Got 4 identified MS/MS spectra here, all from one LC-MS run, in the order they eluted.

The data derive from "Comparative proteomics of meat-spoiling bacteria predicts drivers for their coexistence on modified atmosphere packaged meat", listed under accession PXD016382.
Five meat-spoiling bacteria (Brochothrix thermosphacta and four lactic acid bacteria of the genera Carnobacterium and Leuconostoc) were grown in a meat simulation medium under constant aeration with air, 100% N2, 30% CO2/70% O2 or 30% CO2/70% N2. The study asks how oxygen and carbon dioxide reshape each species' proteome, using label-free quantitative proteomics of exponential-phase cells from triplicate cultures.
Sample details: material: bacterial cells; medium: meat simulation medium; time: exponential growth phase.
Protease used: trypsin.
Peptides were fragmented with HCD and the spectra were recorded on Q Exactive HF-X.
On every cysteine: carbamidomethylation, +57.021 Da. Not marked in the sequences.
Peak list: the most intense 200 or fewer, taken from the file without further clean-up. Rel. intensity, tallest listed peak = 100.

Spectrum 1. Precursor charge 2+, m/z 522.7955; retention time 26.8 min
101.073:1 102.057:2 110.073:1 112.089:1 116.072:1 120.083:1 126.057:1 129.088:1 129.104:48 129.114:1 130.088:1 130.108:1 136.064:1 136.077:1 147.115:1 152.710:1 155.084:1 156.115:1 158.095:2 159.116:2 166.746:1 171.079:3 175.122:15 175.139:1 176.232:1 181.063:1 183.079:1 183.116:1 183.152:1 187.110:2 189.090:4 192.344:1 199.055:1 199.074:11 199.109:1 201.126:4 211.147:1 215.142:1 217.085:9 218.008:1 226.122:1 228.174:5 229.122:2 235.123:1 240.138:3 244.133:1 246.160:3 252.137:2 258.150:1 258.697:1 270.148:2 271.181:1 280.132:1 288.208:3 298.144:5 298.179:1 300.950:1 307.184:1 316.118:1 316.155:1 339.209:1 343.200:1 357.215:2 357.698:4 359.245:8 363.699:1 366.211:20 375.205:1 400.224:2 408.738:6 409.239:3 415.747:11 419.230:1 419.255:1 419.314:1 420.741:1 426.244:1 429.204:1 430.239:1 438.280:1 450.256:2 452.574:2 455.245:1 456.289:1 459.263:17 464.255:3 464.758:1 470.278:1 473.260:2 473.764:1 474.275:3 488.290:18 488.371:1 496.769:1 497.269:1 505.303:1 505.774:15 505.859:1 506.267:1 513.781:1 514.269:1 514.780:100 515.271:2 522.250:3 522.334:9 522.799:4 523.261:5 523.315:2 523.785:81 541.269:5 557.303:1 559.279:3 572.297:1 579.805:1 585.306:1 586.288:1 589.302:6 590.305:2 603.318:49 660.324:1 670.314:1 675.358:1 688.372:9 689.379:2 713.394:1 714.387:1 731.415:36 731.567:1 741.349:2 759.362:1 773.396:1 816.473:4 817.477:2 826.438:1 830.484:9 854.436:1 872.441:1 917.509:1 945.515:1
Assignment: VEKVDVEAR - good
Fragment annotation: 175.122 -> y1 | 688.372 -> y6 | 589.302 -> y5 | 408.738 -> y7++ | 522.799 -> precursor++ | 816.473 -> y7 | 201.126 -> a2 | 246.160 -> y2 | 464.255 -> y8-H2O++ | 409.239 -> y7++ 13C | 474.275 -> y4 | 229.122 -> b2 | 689.379 -> y6 13C | 158.095 -> y1-NH3 | 102.057 -> imm. E | 357.215 -> b3 | 590.305 -> y5 13C | 473.260 -> y8++ | 817.477 -> y7 13C | 400.224 -> y7-NH3++ | 456.289 -> b4 | 464.758 -> y8-H2O++ 13C | 945.515 -> y8 | 112.089 -> imm. R-NH3 | 375.205 -> y3 | 473.764 -> y8++ 13C | 438.280 -> b4-H2O | 339.209 -> b3-H2O

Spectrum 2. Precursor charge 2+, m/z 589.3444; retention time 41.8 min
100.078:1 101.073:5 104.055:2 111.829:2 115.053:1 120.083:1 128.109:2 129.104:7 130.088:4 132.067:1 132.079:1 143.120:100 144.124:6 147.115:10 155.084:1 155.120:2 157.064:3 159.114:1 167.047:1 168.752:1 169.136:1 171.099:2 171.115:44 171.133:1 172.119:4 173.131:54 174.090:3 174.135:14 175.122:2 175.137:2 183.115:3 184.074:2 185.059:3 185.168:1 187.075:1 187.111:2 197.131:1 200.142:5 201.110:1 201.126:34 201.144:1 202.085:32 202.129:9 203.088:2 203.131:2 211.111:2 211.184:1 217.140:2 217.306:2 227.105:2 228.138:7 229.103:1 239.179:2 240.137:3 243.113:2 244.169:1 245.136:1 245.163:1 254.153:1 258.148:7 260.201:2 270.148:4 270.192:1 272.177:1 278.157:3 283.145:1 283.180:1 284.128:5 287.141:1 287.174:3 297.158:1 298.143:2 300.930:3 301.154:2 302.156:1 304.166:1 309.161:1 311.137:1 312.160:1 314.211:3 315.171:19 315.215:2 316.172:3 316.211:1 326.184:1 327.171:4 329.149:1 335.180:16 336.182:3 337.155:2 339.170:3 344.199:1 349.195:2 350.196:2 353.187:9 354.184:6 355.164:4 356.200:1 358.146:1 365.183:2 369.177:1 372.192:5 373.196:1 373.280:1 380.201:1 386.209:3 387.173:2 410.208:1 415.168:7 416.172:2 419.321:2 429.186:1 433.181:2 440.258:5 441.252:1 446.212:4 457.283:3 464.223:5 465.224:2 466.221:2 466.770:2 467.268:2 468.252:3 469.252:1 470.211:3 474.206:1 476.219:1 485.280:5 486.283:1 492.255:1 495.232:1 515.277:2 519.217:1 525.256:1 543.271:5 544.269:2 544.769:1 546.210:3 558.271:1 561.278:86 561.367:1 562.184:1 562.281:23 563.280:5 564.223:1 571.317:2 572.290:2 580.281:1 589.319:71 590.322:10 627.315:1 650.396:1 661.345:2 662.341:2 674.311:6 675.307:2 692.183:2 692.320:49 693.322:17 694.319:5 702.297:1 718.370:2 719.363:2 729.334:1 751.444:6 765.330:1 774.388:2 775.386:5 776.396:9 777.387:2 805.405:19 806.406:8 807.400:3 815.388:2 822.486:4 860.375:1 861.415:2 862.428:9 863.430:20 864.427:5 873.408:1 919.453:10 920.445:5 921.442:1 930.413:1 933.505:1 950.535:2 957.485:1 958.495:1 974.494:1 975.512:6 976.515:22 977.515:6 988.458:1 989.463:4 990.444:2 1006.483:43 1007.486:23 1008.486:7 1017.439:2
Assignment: LNQATNYLIK - good
Fragment annotation: 147.115 -> y1 | 129.104 -> y1-H2O | 228.138 -> b2 | 751.444 -> y6 | 101.073 -> imm. Q | 200.142 -> a2 | 822.486 -> y7 | 130.088 -> y1-NH3 | 339.170 -> b3-NH3 | 950.535 -> y8 | 260.201 -> y2 | 466.770 -> y8-H2O++ | 211.111 -> b2-NH3 | 410.208 -> b4-NH3 | 650.396 -> y5 | 356.200 -> b3 | 201.144 -> a2 13C
Probably mixed in: TVLSGGPVDAMK (2+, m/z 587.82): 201.126 -> b2 | 278.157 -> y2 | 314.211 -> b3 | 349.195 -> y3 | 464.223 -> y4 | 774.388 -> y8

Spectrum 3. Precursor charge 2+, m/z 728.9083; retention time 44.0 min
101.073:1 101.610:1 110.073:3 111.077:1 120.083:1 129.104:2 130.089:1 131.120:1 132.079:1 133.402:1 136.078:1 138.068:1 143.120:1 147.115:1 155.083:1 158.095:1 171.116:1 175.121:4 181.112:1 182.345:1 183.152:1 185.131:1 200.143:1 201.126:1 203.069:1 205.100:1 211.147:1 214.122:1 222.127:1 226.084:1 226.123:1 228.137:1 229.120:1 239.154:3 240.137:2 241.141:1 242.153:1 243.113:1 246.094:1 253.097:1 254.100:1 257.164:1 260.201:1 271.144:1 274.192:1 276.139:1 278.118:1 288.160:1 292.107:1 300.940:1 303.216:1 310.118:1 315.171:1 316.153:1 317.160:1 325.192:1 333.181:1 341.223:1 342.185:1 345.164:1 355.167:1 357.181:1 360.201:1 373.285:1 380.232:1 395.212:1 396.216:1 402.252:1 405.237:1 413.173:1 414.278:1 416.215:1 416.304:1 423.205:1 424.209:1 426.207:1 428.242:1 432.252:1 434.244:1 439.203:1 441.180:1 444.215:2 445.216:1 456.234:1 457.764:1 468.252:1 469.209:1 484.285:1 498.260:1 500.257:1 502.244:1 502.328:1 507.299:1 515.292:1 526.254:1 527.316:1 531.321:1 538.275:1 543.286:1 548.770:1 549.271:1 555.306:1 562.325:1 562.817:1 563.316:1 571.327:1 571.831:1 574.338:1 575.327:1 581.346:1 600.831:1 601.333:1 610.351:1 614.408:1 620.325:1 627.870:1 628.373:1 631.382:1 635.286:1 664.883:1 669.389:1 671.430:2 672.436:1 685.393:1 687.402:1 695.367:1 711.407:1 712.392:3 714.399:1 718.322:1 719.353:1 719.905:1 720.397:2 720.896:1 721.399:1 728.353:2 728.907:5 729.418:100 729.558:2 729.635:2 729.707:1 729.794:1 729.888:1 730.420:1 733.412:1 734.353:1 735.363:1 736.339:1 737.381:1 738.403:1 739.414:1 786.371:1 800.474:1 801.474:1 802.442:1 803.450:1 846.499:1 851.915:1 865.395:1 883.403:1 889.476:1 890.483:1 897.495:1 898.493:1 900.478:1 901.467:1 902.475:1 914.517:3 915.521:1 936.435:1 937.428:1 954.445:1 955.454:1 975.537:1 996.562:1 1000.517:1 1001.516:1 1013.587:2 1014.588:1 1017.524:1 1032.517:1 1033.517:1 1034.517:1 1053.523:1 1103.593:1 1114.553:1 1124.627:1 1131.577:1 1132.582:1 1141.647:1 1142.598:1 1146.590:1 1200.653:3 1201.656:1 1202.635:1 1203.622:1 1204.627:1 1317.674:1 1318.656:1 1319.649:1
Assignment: QKPGAELLWASTR - firm
Fragment annotation: 728.907 -> precursor++ | 175.121 -> y1 | 1200.653 -> y11 | 239.154 -> b2-H2O | 240.137 -> b2-NH3 | 720.397 -> precursor-NH3++ | 1201.656 -> y11 13C | 600.831 -> y11++ | 719.905 -> precursor-H2O++ | 720.896 -> precursor-NH3++ 13C | 101.073 -> a1 | 601.333 -> y11++ 13C | 620.325 -> y5 | 733.412 -> y6 | 345.164 -> internal-WAS | 257.164 -> b2 | 846.499 -> y7 | 434.244 -> y4 | 355.167 -> internal-PGAE | 664.883 -> y12++ | 1103.593 -> y10 | 975.537 -> y8 | 468.252 -> internal-PGAEL | 241.141 -> b2-NH3 13C | 158.095 -> y1-NH3 | 226.123 -> internal-PGA | 721.399 -> precursor-NH3++ 13C2
Probably mixed in: EKGNSYGFAVNQSGNEELLK (3+, m/z 728.70): 147.115 -> y1 | 260.201 -> y2 | 315.171 -> b3 | 373.285 -> y3 | 502.328 -> y4 | 736.339 -> b7 | 802.442 -> y7 | 883.403 -> b8 | 889.476 -> y8 | 954.445 -> b9 | 1053.523 -> b10 | 1131.577 -> y10

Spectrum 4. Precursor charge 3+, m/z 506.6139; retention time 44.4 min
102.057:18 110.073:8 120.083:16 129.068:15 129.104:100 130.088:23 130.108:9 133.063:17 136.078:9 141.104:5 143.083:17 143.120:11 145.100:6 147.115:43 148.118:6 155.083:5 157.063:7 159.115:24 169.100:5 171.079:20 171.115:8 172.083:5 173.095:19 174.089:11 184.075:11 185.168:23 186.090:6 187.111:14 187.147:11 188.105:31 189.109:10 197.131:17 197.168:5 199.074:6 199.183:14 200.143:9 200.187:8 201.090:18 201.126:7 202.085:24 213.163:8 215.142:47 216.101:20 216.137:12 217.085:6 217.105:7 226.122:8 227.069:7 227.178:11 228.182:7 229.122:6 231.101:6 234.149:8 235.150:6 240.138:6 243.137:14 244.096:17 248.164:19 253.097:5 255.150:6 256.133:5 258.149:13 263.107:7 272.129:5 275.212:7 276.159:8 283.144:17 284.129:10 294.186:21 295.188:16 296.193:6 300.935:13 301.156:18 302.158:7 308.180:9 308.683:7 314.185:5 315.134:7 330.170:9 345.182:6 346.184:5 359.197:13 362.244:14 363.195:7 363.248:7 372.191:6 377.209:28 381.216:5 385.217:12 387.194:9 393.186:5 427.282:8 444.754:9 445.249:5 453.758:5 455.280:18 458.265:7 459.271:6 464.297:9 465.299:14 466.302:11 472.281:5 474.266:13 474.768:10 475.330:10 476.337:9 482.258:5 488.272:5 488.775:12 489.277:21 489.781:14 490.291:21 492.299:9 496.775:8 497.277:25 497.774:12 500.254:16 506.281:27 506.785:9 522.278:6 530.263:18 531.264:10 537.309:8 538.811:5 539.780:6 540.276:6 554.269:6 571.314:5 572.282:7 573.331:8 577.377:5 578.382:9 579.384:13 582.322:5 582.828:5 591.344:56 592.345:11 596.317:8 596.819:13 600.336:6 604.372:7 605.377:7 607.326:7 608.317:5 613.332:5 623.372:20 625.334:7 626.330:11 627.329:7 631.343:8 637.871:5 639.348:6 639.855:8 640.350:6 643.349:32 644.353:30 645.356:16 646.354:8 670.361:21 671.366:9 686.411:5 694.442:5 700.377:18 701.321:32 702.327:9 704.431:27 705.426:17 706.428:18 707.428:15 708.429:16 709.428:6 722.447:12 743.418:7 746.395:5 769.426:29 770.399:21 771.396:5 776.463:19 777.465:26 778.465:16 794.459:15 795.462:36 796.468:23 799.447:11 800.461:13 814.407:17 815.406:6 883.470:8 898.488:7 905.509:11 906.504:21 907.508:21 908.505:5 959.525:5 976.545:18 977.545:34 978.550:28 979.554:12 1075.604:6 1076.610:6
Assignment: DQAKEEILTLTEK - firm
Fragment annotation: 129.104 -> y1-H2O | 591.344 -> y5 | 147.115 -> y1 | 701.321 -> b6 | 377.209 -> y3 | 704.431 -> y6 | 130.088 -> y1-NH3 | 490.291 -> y4 | 216.101 -> a2 | 102.057 -> imm. E | 244.096 -> b2 | 814.407 -> b7 | 258.149 -> y2-H2O | 359.197 -> y3-H2O | 592.345 -> y5 13C | 130.108 -> y1-H2O 13C | 702.327 -> b6 13C | 276.159 -> y2 | 573.331 -> y5-H2O | 315.134 -> b3 | 227.069 -> b2-NH3 | 217.105 -> a2 13C | 572.282 -> b5 | 1075.604 -> y9 | 148.118 -> y1 13C | 554.269 -> b5-H2O | 1076.610 -> y9 13C | 815.406 -> b7 13C | 571.314 -> b10++ | 472.281 -> y4-H2O | 637.871 -> y11++ | 613.332 -> b11-NH3++ | 686.411 -> y6-H2O
Probably mixed in: ANKTDLVNSVAEATELSKK (4+, m/z 505.28): 186.090 -> b2 | 275.212 -> y2 | 314.185 -> b3 | 362.244 -> y3 | 475.330 -> y4 | 530.263 -> b5 | 604.372 -> y5 | 643.349 -> b6 | 705.426 -> y6 | 776.463 -> y7 | 905.509 -> y8 | 976.545 -> y9